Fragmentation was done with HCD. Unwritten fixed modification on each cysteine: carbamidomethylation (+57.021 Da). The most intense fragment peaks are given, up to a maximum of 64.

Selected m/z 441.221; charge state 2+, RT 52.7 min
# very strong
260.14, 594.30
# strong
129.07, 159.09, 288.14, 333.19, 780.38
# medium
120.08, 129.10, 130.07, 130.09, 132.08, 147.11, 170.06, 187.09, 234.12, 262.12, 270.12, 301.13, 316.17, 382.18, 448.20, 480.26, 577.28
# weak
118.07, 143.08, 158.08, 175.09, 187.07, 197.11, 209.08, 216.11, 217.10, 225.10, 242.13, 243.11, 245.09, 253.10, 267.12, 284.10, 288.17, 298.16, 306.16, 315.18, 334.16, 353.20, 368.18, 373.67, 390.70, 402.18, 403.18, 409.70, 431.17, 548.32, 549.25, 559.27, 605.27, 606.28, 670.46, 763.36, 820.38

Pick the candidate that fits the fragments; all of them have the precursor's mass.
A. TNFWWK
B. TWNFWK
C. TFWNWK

Option B. b and y ions matched in the spectrum: 5 for A, 9 for B and 5 for C.

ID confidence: high
Peaks accounted for:
- 594.30: y4+
- 260.14: a2+
- 333.19: y2+
- 159.09: immonium W
- 780.38: y5+
- 288.14: b2+
- 448.20: int(WNF)
- 480.26: y3+
- 577.28: y4-NH3+
- 262.12: int(NF)
- 147.11: y1+
- 234.12: int(NF-CO)
- 129.10: y1-H2O+
- 130.09: y1-NH3+
- 120.08: immonium F
- 316.17: y2-NH3+
- 382.18: y5-NH3++
- 301.13: int(WN)
- 270.12: b2-H2O+
- 402.18: b3+
- 763.36: y5-NH3+
- 334.16: int(FW)
- 315.18: y2-H2O+
- 390.70: y5++
- 306.16: int(FW-CO)
- 549.25: b4+